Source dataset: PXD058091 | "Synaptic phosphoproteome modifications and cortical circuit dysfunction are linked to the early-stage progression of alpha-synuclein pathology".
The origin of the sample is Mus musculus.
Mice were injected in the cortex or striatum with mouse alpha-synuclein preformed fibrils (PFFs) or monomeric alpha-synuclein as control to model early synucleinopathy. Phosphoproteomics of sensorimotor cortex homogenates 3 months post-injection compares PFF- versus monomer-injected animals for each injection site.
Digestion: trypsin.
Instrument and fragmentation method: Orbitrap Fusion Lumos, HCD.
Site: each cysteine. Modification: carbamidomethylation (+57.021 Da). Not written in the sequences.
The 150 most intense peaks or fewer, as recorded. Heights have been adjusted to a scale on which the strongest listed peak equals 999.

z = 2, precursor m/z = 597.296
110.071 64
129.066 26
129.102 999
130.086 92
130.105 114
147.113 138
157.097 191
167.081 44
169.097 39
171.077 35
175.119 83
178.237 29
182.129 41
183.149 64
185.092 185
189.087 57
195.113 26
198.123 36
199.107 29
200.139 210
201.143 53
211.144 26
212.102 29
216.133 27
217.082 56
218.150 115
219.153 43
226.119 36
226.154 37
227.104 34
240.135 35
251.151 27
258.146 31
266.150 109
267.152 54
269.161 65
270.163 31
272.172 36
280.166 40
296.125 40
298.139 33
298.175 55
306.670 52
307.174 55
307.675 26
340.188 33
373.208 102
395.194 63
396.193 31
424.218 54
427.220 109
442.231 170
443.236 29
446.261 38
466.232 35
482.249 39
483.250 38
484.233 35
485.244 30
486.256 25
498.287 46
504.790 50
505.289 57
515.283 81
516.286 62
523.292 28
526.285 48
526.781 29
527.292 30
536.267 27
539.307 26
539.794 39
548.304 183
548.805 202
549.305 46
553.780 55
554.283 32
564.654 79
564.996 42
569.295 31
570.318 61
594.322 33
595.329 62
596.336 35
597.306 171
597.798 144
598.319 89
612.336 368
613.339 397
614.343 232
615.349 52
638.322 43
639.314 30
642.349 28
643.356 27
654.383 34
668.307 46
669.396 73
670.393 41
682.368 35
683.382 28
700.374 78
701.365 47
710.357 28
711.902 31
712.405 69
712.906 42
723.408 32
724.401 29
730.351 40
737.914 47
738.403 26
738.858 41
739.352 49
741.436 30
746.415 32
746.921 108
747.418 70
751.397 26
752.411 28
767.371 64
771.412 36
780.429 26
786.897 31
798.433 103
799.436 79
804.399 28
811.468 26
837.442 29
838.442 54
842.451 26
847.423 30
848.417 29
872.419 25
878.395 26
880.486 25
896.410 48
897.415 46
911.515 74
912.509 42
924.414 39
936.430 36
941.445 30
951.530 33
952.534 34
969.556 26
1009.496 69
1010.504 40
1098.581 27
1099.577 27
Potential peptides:
#1 SPIEVKS[Phospho]PEK (99%)
Mods: phosphorylation on S7 | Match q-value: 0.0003 | Protein: Neurofilament heavy polypeptide (Nefh, P19246) | Species: Mus musculus
Explained peaks:
y1 +K 147.113
y3 +PE 373.208
y5 +KS[Phospho] 668.307
y6 +V 767.371
y7 +E 896.410
y8 +I 1009.496
y9^2+ +P 553.780
b2 +SP 185.092
b3 +I 298.175
b4 +E 427.220
b5 +V 526.285
b6 +K 654.383
y1-H2O 129.102
y1-NH3 130.086
y2-H2O 258.146
y4-H3PO4 442.231
y5-H3PO4 570.318
y6-H3PO4 669.396
y7-H3PO4 798.433
y7-H2O 878.395
y8-H3PO4 911.515
y9-H3PO4^2+ 504.790
b2-H2O 167.081
b3-H2O 280.166
b7-H3PO4 723.408
a2 157.097
parent-H3PO4^2+ 548.304
PIE internal 340.188
y1-H2O iso1 130.105
y4-H3PO4 iso1 443.236
y9-H3PO4^2+ iso1 505.289
b5 iso1 527.292
parent-H3PO4^2+ iso1 548.805
parent-H3PO4^2+ iso2 549.305
y9^2+ iso1 554.283
y6-H3PO4 iso1 670.393
y7-H3PO4 iso1 799.436
y7 iso1 897.415
y8 iso1 1010.504